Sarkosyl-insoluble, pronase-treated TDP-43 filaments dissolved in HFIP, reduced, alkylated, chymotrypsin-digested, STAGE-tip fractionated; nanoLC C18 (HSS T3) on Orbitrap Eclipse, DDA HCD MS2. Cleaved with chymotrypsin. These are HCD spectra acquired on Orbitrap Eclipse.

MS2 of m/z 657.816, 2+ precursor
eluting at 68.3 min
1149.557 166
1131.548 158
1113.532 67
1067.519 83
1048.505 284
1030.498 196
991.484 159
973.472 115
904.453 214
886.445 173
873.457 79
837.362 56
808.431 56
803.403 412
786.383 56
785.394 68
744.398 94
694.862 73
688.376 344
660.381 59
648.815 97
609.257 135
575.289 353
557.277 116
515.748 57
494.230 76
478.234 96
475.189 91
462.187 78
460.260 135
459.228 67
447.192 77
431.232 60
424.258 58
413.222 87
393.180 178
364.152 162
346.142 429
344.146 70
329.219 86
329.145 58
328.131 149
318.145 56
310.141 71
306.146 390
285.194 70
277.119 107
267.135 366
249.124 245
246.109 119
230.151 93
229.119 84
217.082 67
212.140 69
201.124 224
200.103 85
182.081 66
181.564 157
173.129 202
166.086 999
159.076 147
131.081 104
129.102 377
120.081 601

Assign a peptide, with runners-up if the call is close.
KTVMDIDTSGTF - almost certain, 99%

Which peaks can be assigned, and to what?
imm. F 120.081, int(GT-CO) 131.081, int(GT) 159.076, y1 166.086, int(TV-CO) 173.129, int(TV) 201.124, b2-H2O 212.140, int(DT) 217.082, int(DI) 229.119, b2 230.151, int(TSG) 246.109, y2-H2O 249.124, y2 267.135, y3-H2O 306.146, b3 329.219, int(DID) 344.146, y4-H2O 393.180, int(TVMD) 447.192, int(VMDI) 459.228, b4 460.260, int(MDID) 475.189, y5-H2O 494.230, b10-H2O^2 515.748, b5-H2O 557.277, b5 575.289, y6-H2O 609.257, precursor-H2O^2 648.815, a6 660.381, b6 688.376, b7-H2O 785.394, b7-NH3 786.383, b7 803.403, y8-H2O 837.362, b8-H2O 886.445, b8 904.453, b9-H2O 973.472, b9 991.484, b10-H2O 1030.498, b10 1048.505, b11-H2O 1131.548, b11 1149.557

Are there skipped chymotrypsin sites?
No missed cleavages.

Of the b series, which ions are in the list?
b2, b3, b4, b5, b6, b7, b8, b9, b10 and b11.

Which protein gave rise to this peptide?
Peroxisomal 2,4-dienoyl-CoA reductase [(3E)-enoyl-CoA-producing] (DECR2, Q9NUI1), residues 131 to 142.

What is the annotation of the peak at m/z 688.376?
It is b6 at m/z 688.376: the first 6 residues (KTVMDI), charge 1+.